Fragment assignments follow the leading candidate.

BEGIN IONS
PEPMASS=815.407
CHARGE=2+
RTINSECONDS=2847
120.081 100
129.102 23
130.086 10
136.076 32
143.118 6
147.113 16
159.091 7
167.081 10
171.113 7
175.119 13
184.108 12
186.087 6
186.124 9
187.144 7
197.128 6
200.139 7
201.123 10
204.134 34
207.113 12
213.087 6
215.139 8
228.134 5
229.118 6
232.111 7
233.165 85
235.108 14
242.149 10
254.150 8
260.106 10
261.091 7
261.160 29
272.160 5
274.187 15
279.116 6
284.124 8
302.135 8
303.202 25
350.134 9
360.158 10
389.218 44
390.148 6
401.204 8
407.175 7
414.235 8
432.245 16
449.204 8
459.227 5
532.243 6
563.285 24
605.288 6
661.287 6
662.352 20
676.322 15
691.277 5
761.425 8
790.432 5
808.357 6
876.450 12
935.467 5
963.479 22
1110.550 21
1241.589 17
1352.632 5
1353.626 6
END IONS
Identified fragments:
147.11  y1
204.13  y2
303.20  y3
432.25  y4
563.29  y5
662.35  y6
761.43  y7
876.45  y8
963.48  y9
1110.55  y10
1241.59  y11
261.16  b2
389.22  b3
129.10  y1-H2O
130.09  y1-NH3
186.12  y2-H2O
414.24  y4-H2O
1352.63  y12-NH3
676.32  y12-H2O(2+)
233.17  a2
201.12  internal-EV-CO
207.11  internal-FS-CO
229.12  internal-EV
232.11  internal-QM-CO
235.11  internal-FS
242.15  internal-IQ
260.11  internal-QM
261.09  internal-ME
279.12  internal-MF
284.12  internal-SDV-H2O
302.14  internal-SDV
350.13  internal-FSD
360.16  internal-VME
401.20  internal-SDVV
407.18  internal-QMF
449.20  internal-FSDV
459.23  internal-VVME
120.08  imm F
1353.63  y12-NH3 iso1
Ranking:
* FIQMFSDVVMEVGK (confidence 99%)
Mods: none
Intensity explained: 77%
Bond coverage: 12 of 13
Observed mass: 1628.799 Da

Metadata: The protease here was trypsin. Fragment spectra were generated by HCD and measured on Q Exactive.